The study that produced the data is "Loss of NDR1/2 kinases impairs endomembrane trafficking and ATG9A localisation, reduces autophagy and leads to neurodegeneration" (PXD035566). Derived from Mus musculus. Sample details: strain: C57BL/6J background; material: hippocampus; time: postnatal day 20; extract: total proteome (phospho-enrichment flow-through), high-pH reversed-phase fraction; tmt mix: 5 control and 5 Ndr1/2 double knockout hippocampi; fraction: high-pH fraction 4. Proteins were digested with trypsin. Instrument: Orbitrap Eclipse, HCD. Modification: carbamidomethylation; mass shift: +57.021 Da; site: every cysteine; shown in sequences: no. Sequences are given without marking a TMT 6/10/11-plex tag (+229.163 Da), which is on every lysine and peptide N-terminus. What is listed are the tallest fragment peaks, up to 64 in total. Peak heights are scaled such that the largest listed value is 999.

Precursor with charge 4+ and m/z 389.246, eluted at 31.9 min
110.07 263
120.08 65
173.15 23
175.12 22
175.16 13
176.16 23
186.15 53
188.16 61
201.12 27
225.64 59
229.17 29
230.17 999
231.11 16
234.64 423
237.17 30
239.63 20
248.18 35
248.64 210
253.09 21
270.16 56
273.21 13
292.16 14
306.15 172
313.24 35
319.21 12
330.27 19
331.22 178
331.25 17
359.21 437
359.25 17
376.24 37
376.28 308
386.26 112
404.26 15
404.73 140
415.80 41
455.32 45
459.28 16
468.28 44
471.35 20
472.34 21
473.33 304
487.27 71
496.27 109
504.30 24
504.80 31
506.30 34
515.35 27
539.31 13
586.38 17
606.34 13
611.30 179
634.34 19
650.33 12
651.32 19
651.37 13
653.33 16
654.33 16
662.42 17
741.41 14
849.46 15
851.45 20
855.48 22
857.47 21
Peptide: EHDLKPK
Conf.: firm
Other contenders: -
Modifications: only the fixed ones
Chemical formula: C62[13C]12H123N14[15N]3O18
Share of listed intensity explained: 66%
Protein match: Large ribosomal subunit protein mL52 (Mrpl52, Q9D0Y8)
Location: 104-110
Order taken from the database: none
Matched peaks:
- y1, 376.28
- y2, 473.33
- y2++, 237.17
- y3++, 415.80
- y4++, 472.34
- b1, 359.21
- b2, 496.27
- b2++, 248.64
- b3, 611.30
- b3++, 306.15
- y1-NH3, 359.25
- y2-H2O, 455.32
- b2-H2O++, 239.63
- a1, 331.22
- a2, 468.28
- int HD, 253.09
- int LK, 471.35
- int DLK, 586.38
- H immonium, 110.07
- tag ion, 230.17